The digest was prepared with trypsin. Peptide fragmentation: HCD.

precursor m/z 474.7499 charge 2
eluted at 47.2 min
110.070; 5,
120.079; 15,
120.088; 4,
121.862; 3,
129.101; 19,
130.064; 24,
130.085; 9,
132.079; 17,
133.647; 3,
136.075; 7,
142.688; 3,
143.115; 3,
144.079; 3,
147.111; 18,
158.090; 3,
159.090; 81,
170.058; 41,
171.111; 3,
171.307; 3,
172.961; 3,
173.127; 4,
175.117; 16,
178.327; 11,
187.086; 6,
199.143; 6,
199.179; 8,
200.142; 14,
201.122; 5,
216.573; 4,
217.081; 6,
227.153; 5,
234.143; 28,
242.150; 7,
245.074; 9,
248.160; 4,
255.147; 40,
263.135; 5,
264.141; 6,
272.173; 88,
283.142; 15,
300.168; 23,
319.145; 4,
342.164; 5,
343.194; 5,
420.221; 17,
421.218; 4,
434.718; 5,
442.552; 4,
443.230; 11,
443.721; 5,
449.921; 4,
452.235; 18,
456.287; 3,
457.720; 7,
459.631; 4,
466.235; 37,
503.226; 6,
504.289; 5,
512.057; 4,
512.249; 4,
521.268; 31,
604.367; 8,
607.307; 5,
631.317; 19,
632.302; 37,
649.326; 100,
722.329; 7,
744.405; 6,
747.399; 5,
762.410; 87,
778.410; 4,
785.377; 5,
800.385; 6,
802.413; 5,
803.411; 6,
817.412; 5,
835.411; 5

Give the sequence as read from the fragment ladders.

From precursor m/z 474.7499 and charge 2+, the neutral mass comes to 947.485 Da.

y series (read from the C-terminus; start 19.018, water plus a proton):
y1 147.111: +128.093 = K
y2 234.143: +87.032 = S
y3 420.221: +186.078 = W
y4 521.268: +101.047 = T
y5 649.326: +128.058 = Q
y6 762.410: +113.084 = L/I
Mass difference, last y ion to MH+: 186.08 = W

Matched peptide: WLQTWSK. Calculated mass: 947.487 Da. Telling L from I takes more than these masses.

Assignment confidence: 0.99
Identified fragments: y(1)-18 (129.101) | y(1)-17 (130.085) | y(1) (147.111) | immonium W (159.090) | y(2) (234.143) | internal LQ (242.150) | a(2) (272.173) | b(2) (300.168) | internal LQT (343.194) | y(3) (420.221) | p-17^2+ (466.235) | b(4)-17 (512.249) | y(4) (521.268) | y(5)-18 (631.317) | y(5)-17 (632.302) | y(5) (649.326) | y(6)-18 (744.405) | y(6) (762.410)